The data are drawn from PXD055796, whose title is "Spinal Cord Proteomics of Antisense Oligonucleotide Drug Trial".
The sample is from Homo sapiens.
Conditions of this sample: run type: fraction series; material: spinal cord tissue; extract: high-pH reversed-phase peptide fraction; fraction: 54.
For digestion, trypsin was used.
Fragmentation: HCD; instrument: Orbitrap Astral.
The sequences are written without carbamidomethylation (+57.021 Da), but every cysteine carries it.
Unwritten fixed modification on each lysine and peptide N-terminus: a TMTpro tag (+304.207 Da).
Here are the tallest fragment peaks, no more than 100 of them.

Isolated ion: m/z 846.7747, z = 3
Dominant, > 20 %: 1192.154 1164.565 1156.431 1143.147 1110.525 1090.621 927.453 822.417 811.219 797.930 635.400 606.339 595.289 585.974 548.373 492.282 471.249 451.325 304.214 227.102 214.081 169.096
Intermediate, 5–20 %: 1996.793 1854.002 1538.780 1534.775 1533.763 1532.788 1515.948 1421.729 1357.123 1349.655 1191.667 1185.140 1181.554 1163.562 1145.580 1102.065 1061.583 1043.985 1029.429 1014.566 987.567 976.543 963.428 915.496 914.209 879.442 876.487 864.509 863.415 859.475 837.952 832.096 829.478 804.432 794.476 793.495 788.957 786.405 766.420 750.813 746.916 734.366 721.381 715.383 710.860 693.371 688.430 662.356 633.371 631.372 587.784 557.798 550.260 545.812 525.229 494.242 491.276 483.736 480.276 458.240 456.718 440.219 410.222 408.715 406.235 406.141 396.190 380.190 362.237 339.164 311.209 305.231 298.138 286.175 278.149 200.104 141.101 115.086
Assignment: AETSEGSGSAPAVPEASASPK
Confidence: near certain, 99%
Alternatives: none
Theoretical neutral mass: 2537.3106 Da; Matched intensity: 27%; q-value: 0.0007; Protein's organism: Homo sapiens; Neutral mass: 2537.302 Da; Order not fixed by the main ion series: A1-T3, S7-S9, P11-A12, P14-E15, A16-A18
Ion assignments: 548.373 y2 | 635.400 y3 | 822.417 b5 | 1110.525 b9 | 606.339 b3 | 1090.621 y8 | 451.325 y1 | 976.543 y7-NH3 | 545.812 y8++ | 864.509 y6 | 1181.554 b10 | 298.138 int(PEA) | 1349.655 b12 | 693.371 b4 | 879.442 b6 | 1163.562 b10-H2O | 688.430 y4-H2O